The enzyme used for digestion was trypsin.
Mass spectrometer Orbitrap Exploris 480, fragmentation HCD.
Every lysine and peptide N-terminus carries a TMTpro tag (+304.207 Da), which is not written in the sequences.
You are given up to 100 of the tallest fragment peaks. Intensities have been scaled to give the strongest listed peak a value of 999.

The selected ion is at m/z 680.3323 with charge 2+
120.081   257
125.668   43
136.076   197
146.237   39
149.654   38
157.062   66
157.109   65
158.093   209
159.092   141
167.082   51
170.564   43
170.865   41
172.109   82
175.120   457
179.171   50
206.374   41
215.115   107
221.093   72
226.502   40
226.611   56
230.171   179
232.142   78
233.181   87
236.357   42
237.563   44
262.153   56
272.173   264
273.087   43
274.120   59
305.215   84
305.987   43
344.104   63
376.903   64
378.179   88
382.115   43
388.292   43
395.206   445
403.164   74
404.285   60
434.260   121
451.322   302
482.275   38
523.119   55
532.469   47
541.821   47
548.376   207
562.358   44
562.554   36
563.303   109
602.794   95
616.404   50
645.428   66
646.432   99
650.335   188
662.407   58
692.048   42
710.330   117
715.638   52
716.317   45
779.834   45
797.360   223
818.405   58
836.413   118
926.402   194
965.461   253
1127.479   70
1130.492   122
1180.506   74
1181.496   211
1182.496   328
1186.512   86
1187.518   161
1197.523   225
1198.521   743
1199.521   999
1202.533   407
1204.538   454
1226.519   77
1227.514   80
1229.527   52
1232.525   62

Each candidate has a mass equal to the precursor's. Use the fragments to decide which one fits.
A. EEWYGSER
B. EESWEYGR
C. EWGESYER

Answer: B

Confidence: confident, 99%
Marked peaks: 136.08: imm. Y, 157.11: y(1)-H2O, 158.09: y(1)-NH3, 159.09: imm. W, 175.12: y(1), 215.12: y(2)-NH3, 232.14: y(2), 305.22: intact tag, 378.18: y(3)-NH3, 395.21: y(3), 403.16: int(ESW), 434.26: b(1), 563.30: b(2), 650.34: b(3), 710.33: y(5), 797.36: y(6), 818.41: b(4)-H2O, 836.41: b(4), 926.40: y(7), 965.46: b(5)